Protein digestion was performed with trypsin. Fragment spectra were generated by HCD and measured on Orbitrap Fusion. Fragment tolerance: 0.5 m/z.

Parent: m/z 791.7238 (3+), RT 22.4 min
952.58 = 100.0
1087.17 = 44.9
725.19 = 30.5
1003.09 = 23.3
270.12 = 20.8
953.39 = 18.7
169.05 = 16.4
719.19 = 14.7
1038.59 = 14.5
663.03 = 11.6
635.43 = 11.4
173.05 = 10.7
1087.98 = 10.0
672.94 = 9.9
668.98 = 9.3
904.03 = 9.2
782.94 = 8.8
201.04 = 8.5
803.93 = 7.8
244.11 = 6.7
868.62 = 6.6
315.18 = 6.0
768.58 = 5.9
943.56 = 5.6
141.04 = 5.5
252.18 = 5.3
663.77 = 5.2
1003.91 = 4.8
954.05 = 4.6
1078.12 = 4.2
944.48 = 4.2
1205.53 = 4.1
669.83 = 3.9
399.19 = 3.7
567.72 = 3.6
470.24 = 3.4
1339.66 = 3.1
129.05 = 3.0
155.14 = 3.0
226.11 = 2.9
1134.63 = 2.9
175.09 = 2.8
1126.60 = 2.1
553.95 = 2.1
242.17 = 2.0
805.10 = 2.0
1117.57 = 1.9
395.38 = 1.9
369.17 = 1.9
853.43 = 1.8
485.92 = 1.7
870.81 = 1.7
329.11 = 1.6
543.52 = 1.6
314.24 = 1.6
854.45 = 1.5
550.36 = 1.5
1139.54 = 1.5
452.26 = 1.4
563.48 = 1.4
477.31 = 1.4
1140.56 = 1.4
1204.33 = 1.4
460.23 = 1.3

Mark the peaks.
175.09	y1+
399.19	y3+
1134.63	y9+
567.72	y9++
668.98	y11++
768.58	y13++
803.93	y14++
868.62	y15++
904.03	y16++
952.58	y17++
635.43	y17+++
1003.09	y18++
1038.59	y19++
1087.17	y20++
725.19	y20+++
201.04	b2+
470.24	b5+
244.11	y2-H2O+
943.56	y17-H2O++
663.03	y18-H2O+++
1078.12	y20-H2O++
719.19	y20-H2O+++
553.95	b12-H2O++
173.05	a2+
270.12	a3+

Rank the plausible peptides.
AEPATPAEAAQSDRHSLLEHSR [99%]

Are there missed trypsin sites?
The enzyme failed to cut after R14, giving a count of 1.

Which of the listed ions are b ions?
b2 and b5.